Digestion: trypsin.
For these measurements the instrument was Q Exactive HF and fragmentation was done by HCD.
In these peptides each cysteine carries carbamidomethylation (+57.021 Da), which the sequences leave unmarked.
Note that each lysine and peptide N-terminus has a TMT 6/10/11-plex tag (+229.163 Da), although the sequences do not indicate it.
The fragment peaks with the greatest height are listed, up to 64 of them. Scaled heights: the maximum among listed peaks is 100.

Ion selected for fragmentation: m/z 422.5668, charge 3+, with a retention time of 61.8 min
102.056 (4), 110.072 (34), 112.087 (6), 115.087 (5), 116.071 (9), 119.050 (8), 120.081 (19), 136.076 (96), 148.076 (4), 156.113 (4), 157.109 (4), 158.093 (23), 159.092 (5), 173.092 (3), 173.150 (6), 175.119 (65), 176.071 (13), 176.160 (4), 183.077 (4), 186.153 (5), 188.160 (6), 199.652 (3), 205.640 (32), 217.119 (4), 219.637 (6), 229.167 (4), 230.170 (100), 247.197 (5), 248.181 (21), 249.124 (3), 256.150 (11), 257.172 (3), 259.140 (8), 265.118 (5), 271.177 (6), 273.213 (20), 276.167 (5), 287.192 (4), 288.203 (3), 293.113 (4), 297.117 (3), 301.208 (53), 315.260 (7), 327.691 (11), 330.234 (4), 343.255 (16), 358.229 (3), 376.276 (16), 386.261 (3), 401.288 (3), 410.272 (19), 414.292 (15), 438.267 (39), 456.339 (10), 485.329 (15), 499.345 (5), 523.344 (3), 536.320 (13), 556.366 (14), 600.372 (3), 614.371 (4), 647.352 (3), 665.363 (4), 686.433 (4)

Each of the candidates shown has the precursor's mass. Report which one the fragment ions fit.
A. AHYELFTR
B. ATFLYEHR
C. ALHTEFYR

A = AHYELFTR. Matched fragment ions of the b and y series: 7 for A, 2 for B and 3 for C.

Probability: 99%
Fragment matches: 230.170 intact tag, 136.076 imm Y, 175.119 y1, 301.208 b1, 438.267 b2, 110.072 imm H, 158.093 y1-NH3, 273.213 a1, 410.272 a2, 120.081 imm F, 536.320 y4, 259.140 y2-NH3, 219.637 b2(2+), 112.087 imm R-NH3, 265.118 internal YE-CO, 276.167 y2, 665.363 y5, 102.056 imm E, 157.109 y1-H2O, 293.113 internal YE, 647.352 y5-H2O, 249.124 internal FT